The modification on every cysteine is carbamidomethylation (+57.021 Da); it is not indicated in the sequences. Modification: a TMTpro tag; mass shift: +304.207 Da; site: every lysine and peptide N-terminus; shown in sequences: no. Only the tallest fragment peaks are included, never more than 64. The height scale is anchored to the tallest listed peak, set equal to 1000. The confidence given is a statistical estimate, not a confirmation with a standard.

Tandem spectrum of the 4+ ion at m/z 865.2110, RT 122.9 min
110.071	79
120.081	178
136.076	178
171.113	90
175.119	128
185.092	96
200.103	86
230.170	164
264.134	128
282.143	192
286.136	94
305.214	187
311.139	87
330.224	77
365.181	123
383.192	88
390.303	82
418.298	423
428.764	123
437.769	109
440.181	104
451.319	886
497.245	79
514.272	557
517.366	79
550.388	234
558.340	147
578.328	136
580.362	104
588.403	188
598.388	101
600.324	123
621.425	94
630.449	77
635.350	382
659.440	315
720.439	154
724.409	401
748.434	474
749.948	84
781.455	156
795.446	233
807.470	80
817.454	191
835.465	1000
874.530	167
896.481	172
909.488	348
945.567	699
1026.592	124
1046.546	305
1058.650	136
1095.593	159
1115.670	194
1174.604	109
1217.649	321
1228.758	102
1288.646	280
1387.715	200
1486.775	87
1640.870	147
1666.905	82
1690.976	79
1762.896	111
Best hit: ICGLSPTTTLAIYFEVVNQHNAPIPQGGR
Match confidence: very high
PTMs: only the fixed ones; Molecular formula: C148[13C]7H246N40[15N]2O45S; Error: +0.0 ppm; Explained intensity: 55%; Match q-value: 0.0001; Protein match: Protein transport protein Sec23A (Sec23a, Q01405); Location: 448-476; Order not fixed by the main ion series: P6-Y13, F14-E15, P23-I24, P25-G28
Explained peaks: 835.465 [b5]; 514.272 [y5]; 748.434 [b4]; 418.298 [b1]; 724.409 [y7]; 635.350 [b3]; 909.488 [y9]; 1217.649 [b9-H2O]; 1046.546 [y10]; 1288.646 [y12]; 795.446 [y8]; 1387.715 [y13]; 817.454 [b5-H2O]; 305.214 [cleaved tag]; 120.081 [Imm-F]; 136.076 [Imm-Y]; 720.439 [a4]; 578.328 [b2]; 175.119 [y1]; 1762.896 [y16]; 1174.604 [y11]; 440.181 [int YFE]; 185.092 [int SP]; 171.113 [int GL]; 1486.775 [y14]; 311.139 [int YF]; 390.303 [a1]; 807.470 [a5]; 497.245 [y5-NH3]; 110.071 [Imm-H]

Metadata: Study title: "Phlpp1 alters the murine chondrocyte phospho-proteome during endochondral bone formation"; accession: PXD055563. The sample was taken from Mus musculus. Conditions of this sample: material: chondrocytes; extract: total protein (unenriched); fraction: 08. Digestion of the proteins employed trypsin. MS/MS acquired on Orbitrap Fusion Lumos.